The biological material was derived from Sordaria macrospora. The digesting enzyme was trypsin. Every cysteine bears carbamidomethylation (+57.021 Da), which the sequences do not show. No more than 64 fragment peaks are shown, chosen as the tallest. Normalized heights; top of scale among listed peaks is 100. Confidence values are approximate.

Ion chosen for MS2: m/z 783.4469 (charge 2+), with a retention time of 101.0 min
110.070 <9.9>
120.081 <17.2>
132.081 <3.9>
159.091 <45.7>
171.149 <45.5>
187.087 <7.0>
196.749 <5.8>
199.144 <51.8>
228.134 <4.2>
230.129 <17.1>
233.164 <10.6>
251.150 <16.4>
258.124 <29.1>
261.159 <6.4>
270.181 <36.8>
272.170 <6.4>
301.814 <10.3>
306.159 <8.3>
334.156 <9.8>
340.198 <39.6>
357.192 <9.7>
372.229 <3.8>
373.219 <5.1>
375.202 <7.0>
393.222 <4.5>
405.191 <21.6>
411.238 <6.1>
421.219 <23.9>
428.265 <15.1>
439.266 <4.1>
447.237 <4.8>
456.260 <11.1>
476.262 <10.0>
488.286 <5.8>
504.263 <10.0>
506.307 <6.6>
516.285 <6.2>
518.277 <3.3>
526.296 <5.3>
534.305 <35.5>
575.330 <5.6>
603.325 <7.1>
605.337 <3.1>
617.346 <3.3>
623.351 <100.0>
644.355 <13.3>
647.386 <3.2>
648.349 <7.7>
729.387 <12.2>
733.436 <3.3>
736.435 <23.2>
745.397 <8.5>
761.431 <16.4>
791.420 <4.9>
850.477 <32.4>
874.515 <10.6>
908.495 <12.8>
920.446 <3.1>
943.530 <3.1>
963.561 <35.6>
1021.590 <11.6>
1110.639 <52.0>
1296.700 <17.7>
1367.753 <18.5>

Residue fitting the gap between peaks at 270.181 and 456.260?
Difference 186.079, in line with tryptophan (W) (residue mass 186.079).

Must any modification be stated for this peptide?
None.

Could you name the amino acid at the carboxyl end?
A = alanine.

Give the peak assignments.
340.198 [y3 +HLA], 439.266 [y4 +V], 526.296 [y5 +S], 623.351 [y6 +P], 736.435 [y7 +L], 850.477 [y8 +N], 963.561 [y9 +L], 1110.639 [y10 +F], 1296.700 [y11 +W], 1367.753 [y12 +A], 199.144 [b2 +VV], 270.181 [b3 +A], 456.260 [b4 +W], 603.325 [b5 +F], 605.337 [y6-18], 171.149 [a2], 428.265 [a4], 575.330 [a5], 228.134 [int. LN], 230.129 [int. AW-28], 233.164 [int. FL-28], 251.150 [int. HL], 258.124 [int. AW], 261.159 [int. FL], 306.159 [int. WF-28], 334.156 [int. WF], 357.192 [int. VAW], 375.202 [int. FLN], 405.191 [int. AWF], 421.219 [int. PSVH], 447.237 [int. WFL], 488.286 [int. FLNL], 504.263 [int. VAWF], 518.277 [int. AWFL], 534.305 [int. PSVHL], 110.070 [immonium H], 120.081 [immonium F], 159.091 [immonium W]

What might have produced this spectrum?
VVAWFLNLPSVHLA [secure]